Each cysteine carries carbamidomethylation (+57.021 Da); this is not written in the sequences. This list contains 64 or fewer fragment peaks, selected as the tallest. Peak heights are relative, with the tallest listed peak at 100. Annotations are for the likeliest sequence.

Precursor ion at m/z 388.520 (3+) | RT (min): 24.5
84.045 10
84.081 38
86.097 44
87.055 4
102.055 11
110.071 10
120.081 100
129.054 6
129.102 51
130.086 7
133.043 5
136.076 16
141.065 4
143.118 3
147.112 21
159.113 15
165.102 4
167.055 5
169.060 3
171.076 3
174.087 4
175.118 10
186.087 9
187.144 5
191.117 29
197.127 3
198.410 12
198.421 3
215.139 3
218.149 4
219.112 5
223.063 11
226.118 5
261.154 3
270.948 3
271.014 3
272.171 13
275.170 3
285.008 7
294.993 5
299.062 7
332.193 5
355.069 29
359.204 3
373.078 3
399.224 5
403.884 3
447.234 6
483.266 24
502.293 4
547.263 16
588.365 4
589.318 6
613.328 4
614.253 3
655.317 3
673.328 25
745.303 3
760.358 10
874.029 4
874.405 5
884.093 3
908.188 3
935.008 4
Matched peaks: y(1)+ +K 147.11 | y(3)+ +HY 447.23 | y(5)+ +PE 673.33 | y(6)+ +S 760.36 | y(7)+ +N 874.41 | b(2)+ +AF 219.11 | y(1)-H2O+ 129.10 | y(1)-NH3+ 130.09 | y(5)-H2O+ 655.32 | a(2)+ 191.12 | imm E-H2O 84.05 | imm K-NH3 84.08 | imm N 87.06 | imm E 102.06 | imm H 110.07 | imm F 120.08 | imm Y 136.08
ID: AFANSPEHYK
Estimated confidence: very high
Also possible: -
PTMs: none | Elemental formula: C53H74N14O16 | Theoretical neutral mass: 1162.5407 Da | Cleavages seen: 6 of 9 | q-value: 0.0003 | Order taken from the database: A1-F2, P6-E7, H8-Y9

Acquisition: Species: Schistosoma mansoni. Peptides were produced with trypsin as the protease. The peptides were measured on Q Exactive HF.